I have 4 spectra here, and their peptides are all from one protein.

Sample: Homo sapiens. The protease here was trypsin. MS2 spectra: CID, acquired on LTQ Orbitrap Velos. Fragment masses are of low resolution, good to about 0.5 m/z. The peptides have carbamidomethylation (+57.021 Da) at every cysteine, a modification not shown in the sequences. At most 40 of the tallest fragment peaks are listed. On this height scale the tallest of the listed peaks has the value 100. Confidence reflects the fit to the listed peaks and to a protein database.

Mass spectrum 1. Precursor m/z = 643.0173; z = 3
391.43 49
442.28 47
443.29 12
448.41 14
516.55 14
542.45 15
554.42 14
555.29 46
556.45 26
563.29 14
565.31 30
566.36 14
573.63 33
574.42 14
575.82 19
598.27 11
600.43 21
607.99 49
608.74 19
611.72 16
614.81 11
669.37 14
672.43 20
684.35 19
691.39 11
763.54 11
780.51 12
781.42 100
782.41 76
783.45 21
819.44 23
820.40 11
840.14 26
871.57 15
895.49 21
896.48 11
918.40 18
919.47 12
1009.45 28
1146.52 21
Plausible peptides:
#1 K[Label:13C(6)15N(2)]PSEIQQVNNPELGLSR[Label:13C(6)15N(4)] | confident
Peak identities: 781.42 (y7); 391.43 (y7 2+); 442.28 (y4); 555.29 (y5); 573.63 (b10 2+); 1009.45 (y9); 819.44 (b7); 1146.52 (b10); 895.49 (y8); 684.35 (y6); 918.40 (b8); 563.29 (b5); 448.41 (y8 2+); 919.47 (b8 M+1); 443.29 (y4 M+1); 691.39 (b6); 820.40 (b7 M+1); 896.48 (y8 M+1)

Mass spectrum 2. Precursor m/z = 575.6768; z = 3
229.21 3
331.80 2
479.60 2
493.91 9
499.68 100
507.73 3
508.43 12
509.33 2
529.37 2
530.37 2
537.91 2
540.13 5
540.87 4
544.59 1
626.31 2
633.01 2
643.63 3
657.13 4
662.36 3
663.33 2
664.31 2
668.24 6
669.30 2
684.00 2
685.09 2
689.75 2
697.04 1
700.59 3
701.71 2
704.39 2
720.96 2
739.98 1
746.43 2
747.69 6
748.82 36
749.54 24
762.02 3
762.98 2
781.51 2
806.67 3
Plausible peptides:
#1 LDPLK[Label:13C(6)15N(2)]LQQLQNQIR[Label:13C(6)15N(4)] | confident
Peak identities: 499.68 (y12 3+); 748.82 (y12 2+); 668.24 (y5); 540.13 (y4); 762.02 (b13-H2O 2+); 229.21 (b2); 806.67 (y13 2+); 700.59 (y11 2+); 669.30 (y5 M+1)

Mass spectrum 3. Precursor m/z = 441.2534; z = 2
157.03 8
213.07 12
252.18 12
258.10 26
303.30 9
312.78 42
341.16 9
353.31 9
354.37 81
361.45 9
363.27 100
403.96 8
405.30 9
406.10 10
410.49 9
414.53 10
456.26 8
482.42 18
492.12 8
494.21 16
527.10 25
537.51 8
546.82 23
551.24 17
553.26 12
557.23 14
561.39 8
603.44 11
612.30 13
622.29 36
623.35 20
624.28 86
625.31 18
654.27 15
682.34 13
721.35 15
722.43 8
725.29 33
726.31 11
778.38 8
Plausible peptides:
#1 GVTPAGFPK[Label:13C(6)15N(2)] | confident
Peak identities: 363.27 (y7 2+); 624.28 (y6); 354.37 (y7-H2O 2+); 312.78 (y6 2+); 725.29 (y7); 258.10 (b3); 527.10 (y5); 625.31 (y6 M+1); 612.30 (b7-H2O); 252.18 (y2); 726.31 (y7 M+1); 456.26 (y4); 157.03 (b2)

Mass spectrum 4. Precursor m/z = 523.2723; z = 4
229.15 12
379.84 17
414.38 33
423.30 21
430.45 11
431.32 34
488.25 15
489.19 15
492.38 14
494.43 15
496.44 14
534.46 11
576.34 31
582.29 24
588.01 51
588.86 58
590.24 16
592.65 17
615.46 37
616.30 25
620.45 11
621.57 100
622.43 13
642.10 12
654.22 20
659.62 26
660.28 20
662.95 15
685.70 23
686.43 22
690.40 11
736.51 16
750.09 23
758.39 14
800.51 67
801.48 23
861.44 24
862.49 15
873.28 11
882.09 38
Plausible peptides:
#1 LDVYTQWHQQSQSTK[Label:13C(6)15N(2)]PK[Label:13C(6)15N(2)] | confident
Peak identities: 621.57 (y15 3+); 800.51 (y13 2+); 882.09 (y14 2+); 576.34 (y5); 750.09 (y12 2+); 229.15 (b2)

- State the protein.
  Palladin (PALLD, Q8WX93).

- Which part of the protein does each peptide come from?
  KPSEIQQVNNPELGLSR (580-596), LDPLKLQQLQNQIR (655-668), GVTPAGFPK (875-883), LDVYTQWHQQSQSTKPK (1323-1339).

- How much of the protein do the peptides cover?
  Sequence coverage is 4% (57 of 1383 residues).